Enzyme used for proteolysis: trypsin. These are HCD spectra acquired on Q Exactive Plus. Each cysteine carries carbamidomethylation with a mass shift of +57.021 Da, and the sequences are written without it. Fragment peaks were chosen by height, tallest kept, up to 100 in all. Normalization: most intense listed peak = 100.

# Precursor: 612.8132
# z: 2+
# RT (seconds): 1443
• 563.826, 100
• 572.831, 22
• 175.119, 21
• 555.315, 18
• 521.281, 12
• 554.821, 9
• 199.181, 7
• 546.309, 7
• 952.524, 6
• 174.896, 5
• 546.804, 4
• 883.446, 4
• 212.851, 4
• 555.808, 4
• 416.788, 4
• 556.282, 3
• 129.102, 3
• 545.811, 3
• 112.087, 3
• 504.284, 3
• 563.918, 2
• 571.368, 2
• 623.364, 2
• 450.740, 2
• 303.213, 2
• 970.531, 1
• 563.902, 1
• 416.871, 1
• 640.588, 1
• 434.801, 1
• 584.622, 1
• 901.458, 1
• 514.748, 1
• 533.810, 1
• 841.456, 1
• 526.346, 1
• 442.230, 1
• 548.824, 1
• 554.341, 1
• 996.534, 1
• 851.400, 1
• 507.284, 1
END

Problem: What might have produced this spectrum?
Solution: LLGRNS[+79.9663]NSKR
Probability: 95%

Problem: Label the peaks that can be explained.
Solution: 563.826 (prec-H3PO4++), 175.119 (y1+), 199.181 (a2+), 952.524 (b9-H3PO4+), 556.282 (y9++), 112.087 (immonium R-NH3), 504.284 (y4+), 623.364 (b6-H3PO4+), 450.740 (y8-H3PO4++), 303.213 (y2+), 526.346 (a5+), 554.341 (b5+), 507.284 (y9-H3PO4++)

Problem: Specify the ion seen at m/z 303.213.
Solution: Peak at m/z 303.213, assigned y2+: the last 2 residues (KR), charge 1+.

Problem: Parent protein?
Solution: Cold shock domain-containing protein E1 (CSDE1, O75534), residues 509 to 518.

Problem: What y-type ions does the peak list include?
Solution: y1, y2, y4 and y9.

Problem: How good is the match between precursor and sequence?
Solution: Theoretical m/z 612.8141; mass error -1.4 ppm.